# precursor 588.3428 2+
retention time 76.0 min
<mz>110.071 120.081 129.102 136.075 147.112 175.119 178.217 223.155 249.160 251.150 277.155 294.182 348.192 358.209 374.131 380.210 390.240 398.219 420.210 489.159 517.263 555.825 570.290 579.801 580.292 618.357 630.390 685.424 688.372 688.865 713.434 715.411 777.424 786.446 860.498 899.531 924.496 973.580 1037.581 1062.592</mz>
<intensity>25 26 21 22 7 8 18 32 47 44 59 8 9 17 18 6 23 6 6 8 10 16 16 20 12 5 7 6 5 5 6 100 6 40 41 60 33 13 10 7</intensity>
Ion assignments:
- y1+, 175.119
- y6+, 618.357
- y7+, 715.411
- y7++, 358.209
- y8+, 786.446
- y9+, 899.531
- y10+, 1062.592
- b2+, 277.155
- b3+, 390.240
- a2+, 249.160
- YLA internal, 348.192
- imm. Y, 136.075
Match: IYLAPTLAASR
Confidence in the match: 0.99
Also possible: none
Elemental formula: C54H90N14O15
Theoretical neutral mass: 1174.6710 Da
Mass error: +0.0 ppm
Share of listed intensity explained: 48%
Neutral mass: 1174.671 Da
Peptide ends: one end was not made by the enzyme
Order taken from the database: T6-S10

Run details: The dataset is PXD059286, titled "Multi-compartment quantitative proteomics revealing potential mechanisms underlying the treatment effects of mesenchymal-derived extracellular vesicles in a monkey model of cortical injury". The origin of the sample is Macaca mulatta. Sample details: material: depleted plasma; health: cortical injury of primary motor cortex; time: 14 days after injury (before second infusion). Enzymatic digestion was performed using trypsin. Which instrument and fragmentation? Orbitrap Fusion Lumos and HCD.